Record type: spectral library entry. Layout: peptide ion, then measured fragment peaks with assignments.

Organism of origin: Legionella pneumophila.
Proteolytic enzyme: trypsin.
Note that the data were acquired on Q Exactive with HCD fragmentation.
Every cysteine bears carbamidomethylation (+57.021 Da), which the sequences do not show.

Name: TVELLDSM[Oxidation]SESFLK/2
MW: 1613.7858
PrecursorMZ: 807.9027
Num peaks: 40
101.07 5
120.08 4 imm(F)
129.10 8 y1-H2O
147.11 13 y1
155.08 5
173.13 100 a2
197.13 4
199.18 6 LL-CO internal
201.12 74 b2
212.77 10
215.14 15 EL-CO internal
227.18 5 LL internal
229.12 11 VE internal
243.13 17 EL internal
260.20 7 y2
270.14 4
279.13 34
302.37 6
312.16 6 b3-H2O
330.17 61 b3
336.16 8
342.20 5 VEL internal
415.26 6 a4
425.24 6 b4-H2O
443.25 22 b4
478.27 5
494.30 14 y4
538.32 5 b5-H2O
710.37 12 y6
857.41 5 y7
880.44 10 y8-CH4SO
944.44 18 y8
995.47 23 y9-CH4SO
1059.47 41 y9
1108.55 14 y10-CH4SO
1172.55 25 y10
1221.64 6 y11-CH4SO
1285.64 8 y11
1350.68 8 y12-CH4SO
1414.68 11 y12
Confidence: 0.99

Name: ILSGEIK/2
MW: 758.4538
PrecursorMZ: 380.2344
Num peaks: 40
110.07 3
120.08 5
129.10 16 y1-H2O
130.09 7 y1-NH3
143.12 6
145.06 5 SG internal
145.10 3
147.11 20 y1
159.09 4
170.06 6
173.09 4
173.13 7 LS-CO internal
175.12 9
187.14 8
199.18 69 a2
201.12 4 LS internal
213.18 4
213.19 4
215.14 4
227.18 14 b2
244.17 6
260.20 28 y2
274.10 32 SGE internal
283.18 16
300.16 4 GEI internal
302.36 6
359.19 6
369.18 4
371.23 4 b4
387.19 15 LSGE internal
403.23 5
446.26 7 y4
474.27 16
533.29 100 y5
559.35 5
572.34 4
587.35 11
628.37 8 y6-H2O
646.38 47 y6
660.39 10
Confidence: 0.98

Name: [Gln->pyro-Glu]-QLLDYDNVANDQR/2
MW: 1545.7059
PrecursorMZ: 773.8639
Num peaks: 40
101.07 8 imm(Q)
120.08 8
129.10 6
136.08 27 imm(Y)
175.12 14 y1
187.14 8
197.13 7 a2
215.14 7
229.12 35 LD internal
229.15 6
251.10 15 DY-CO internal
252.13 6
267.13 10
279.10 11 DY internal
302.37 20
303.18 66 y2
310.21 7 a3
338.21 26 b3
346.18 5
393.14 7 YDN internal
394.12 10 DYD internal
407.23 16
418.20 12 y3
425.24 7 a4
453.23 49 b4
460.25 7
492.21 6 YDNV internal
532.25 29 y4
603.28 100 y5
616.30 11 b5
702.35 23 y6
799.37 6 y7-NH3
816.40 36 y7
827.38 6
914.40 6 y8-NH3
931.42 47 y8
944.44 16 b8
1077.46 6 y9-NH3
1094.49 16 y9
1209.51 10 y10
Confidence: 0.99

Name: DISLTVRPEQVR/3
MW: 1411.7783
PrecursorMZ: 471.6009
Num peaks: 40
115.09 3
120.08 5
129.10 3
133.06 2
136.08 3
141.10 4
156.10 7
166.09 2
173.13 11
175.12 10 y1
183.11 5
185.17 3
201.12 100 a2
214.17 3
214.18 2
214.18 2
229.12 12 b2
286.18 3
287.18 4
298.14 4 b3-H2O
302.17 2 SLT internal
302.37 3
343.20 3
402.25 3 y3
442.26 3 y7^2
492.78 12 y8^2
501.32 3
549.33 9 y9^2
557.34 2
583.84 3 y10-H2O^2
588.35 3
592.84 94 y10^2
628.34 10 y5
685.40 3
711.44 2
767.42 3 y6-NH3
783.44 2
967.53 3 y8-NH3
982.57 2
1010.56 2
Confidence: 0.99

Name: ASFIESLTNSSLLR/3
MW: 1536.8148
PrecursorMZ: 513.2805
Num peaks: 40
101.06 11
109.07 11
110.07 12
111.08 13
113.06 10
115.08 17
120.08 100 imm(F)
123.08 28
131.08 16 a2
136.08 6
137.10 6
139.08 19
151.08 6
153.05 6
153.09 9
157.09 6
159.08 19 b2
166.09 28
169.09 12
173.13 10 SL-CO internal
175.12 19 y1
201.12 6 SL internal
207.11 16 SF-CO internal
233.16 27 FI-CO internal
235.11 17 SF internal
241.14 5
261.16 12 FI internal
288.13 17 b3-H2O
288.20 10 y2
302.36 25
302.37 33
348.19 21 SFI internal
401.29 17 y3
488.32 29 y4
575.35 33 y5
672.37 9 y6-NH3
689.39 37 y6
773.41 6 y7-NH3
790.44 21 y7
1101.59 5 y10-H2O
Confidence: 0.99

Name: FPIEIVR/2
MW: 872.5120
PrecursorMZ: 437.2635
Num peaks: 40
110.07 8
120.08 87 imm(F)
129.10 5
143.12 4
146.06 4
159.09 9
166.09 5
175.12 15 y1
183.15 54 PI-CO internal
188.07 62
197.13 5
205.10 25
211.14 19 PI internal
212.70 25
214.16 4
215.14 4 IE-CO internal
217.13 24 a2
243.11 6
243.13 4 IE internal
245.13 17 b2
274.19 5 y2
302.36 19
329.18 6
340.19 5 PIE internal
363.73 63 y6^2
387.27 19 y3
402.25 8
439.23 5
457.24 4
498.30 5 y4-H2O
516.31 97 y4
553.27 5
554.26 5
571.28 4
588.31 5
608.41 5
629.40 100 y5
652.34 4
653.33 4
726.45 42 y6
Confidence: 0.99